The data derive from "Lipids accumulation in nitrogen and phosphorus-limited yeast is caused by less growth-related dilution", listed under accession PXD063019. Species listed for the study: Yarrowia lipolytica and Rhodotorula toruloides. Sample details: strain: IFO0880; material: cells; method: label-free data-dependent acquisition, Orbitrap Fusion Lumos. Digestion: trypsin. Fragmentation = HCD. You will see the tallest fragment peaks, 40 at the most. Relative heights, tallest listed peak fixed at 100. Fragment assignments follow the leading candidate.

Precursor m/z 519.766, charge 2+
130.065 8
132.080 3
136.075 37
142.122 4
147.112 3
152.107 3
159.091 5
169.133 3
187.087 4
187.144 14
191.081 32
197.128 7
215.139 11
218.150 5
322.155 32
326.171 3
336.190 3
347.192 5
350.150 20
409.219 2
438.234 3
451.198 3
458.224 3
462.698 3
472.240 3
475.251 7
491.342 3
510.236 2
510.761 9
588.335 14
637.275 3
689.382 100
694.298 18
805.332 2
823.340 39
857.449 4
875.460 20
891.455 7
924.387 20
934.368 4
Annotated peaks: 147.112 y1, 218.150 y2, 347.192 y3, 475.251 y4, 588.335 y5, 689.382 y6, 875.460 y7, 438.234 y7²⁺, 350.150 b2, 451.198 b3, 458.224 y4-NH3, 336.190 y6-H2O²⁺, 857.449 y7-H2O, 322.155 a2, 510.761 prec-H2O²⁺, 472.240 internal TLQE, 136.075 imm. Y, 159.091 imm. W
Peptide matches:
  YWTLQEAK (confidence 99%)
Share of listed intensity explained: 59%; Bonds covered: 7 of 7; Residues the ladder does not order: none
Another precursor seems to contribute: LTEGC[Nethylmaleimide]SFR (2+), giving 215.139 b2, 409.219 y3, 637.275 y4, 694.298 y5, 823.340 y6, 924.387 y7